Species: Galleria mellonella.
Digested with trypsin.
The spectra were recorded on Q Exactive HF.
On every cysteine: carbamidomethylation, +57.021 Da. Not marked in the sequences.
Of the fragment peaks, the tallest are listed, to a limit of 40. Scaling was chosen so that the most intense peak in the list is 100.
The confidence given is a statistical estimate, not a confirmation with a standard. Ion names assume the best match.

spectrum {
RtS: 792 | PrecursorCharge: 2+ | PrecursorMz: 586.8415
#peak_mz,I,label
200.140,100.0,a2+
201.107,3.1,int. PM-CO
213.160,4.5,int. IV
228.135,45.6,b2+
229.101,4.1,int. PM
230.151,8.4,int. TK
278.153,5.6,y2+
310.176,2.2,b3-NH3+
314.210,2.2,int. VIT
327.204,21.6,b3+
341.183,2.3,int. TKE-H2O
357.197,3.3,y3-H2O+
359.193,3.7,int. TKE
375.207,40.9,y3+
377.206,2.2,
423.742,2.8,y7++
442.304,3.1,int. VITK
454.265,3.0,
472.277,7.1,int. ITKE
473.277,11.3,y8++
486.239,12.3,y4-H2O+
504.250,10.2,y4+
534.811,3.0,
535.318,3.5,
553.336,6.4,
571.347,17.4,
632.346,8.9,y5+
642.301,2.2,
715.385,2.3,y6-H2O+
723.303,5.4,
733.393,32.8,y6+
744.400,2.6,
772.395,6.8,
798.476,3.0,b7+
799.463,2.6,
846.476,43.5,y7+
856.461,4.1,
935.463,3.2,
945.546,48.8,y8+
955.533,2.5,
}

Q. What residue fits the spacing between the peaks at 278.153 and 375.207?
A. It works out to 97.054, which fits proline (P) (residue mass 97.053).

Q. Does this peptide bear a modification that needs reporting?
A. The answer is no.

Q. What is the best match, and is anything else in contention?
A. NIVITKEPMK (confidence 99%)